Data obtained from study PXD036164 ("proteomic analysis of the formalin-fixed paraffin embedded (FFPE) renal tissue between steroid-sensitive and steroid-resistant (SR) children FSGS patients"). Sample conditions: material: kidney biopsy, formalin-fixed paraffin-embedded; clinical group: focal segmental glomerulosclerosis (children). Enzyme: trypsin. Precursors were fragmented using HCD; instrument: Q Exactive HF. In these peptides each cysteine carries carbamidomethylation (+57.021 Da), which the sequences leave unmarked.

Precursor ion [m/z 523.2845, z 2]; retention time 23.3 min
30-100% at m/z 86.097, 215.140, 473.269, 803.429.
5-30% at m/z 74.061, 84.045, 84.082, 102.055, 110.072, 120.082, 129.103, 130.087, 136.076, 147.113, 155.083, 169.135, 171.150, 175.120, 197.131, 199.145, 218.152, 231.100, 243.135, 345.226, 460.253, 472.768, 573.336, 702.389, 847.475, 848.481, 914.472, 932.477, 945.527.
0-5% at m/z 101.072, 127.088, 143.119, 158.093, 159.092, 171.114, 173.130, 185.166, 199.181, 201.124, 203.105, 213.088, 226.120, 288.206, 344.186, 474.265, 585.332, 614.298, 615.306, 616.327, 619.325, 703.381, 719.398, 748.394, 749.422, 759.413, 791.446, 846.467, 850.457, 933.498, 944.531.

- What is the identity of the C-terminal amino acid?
  Arginine, R.

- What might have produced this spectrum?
  LETELDGLR
Posterior probability: 0.99

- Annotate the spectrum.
  175.120 is y1, 288.206 is y2, 345.226 is y3, 460.253 is y4, 573.336 is y5, 702.389 is y6, 803.429 is y7, 932.477 is y8, 243.135 is b2, 344.186 is b3, 158.093 is y1-NH3, 914.472 is y8-H2O, 215.140 is a2, 143.119 is int. GL-CO, 171.114 is int. GL, 203.105 is int. ET-CO, 213.088 is int. ET-H2O, 231.100 is int. ET, 74.061 is immonium T, 84.045 is immonium E-H2O, 86.097 is immonium L/I, 102.055 is immonium E

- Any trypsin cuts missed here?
  Count: 0.